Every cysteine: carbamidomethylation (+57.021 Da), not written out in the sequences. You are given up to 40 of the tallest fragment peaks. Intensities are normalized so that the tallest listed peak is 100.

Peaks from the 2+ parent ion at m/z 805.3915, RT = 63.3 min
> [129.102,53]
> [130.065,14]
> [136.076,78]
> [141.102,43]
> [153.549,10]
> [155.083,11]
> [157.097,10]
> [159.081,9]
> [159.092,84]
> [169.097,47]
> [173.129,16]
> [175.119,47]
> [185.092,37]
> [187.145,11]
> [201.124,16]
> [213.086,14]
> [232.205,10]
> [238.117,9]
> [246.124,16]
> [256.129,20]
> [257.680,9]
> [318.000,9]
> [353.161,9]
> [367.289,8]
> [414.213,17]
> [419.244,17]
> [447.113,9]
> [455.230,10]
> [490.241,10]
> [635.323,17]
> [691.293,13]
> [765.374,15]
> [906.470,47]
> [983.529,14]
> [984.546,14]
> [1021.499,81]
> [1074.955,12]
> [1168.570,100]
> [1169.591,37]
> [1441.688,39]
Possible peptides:
1. APSWFDTGLSEMRL, confident, 99%
PTMs: none; Elemental formula: C72H108N18O22S; Precursor mass error: +4.9 ppm; Backbone bonds with an ion: 7 of 13; Protein match: Alpha-crystallin B chain (CRYAB, P02511); Location: 57-70; Protein's organism: Homo sapiens; Observed mass: 1608.768 Da; Peptide ends: one end was not made by the enzyme
Identified fragments: a2 = 141.102, internal PS-28 = 157.097, Imm-W = 159.092, b2 = 169.097, internal LS-28 = 173.129, internal PS = 185.092, internal LS = 201.124, b3-18 = 238.117, b3 = 256.129, y3 = 419.244, y5 = 635.323, y8 = 906.470, y9 = 1021.499, y10 = 1168.570, y12 = 1441.688

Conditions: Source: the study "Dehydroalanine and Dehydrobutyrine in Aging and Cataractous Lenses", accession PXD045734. Sample origin: Homo sapiens. The sample: material: lens fiber cells; extract: urea-insoluble fraction; lens region: outer nucleus. Digested with trypsin. For these measurements the instrument was Q Exactive and fragmentation was done by HCD.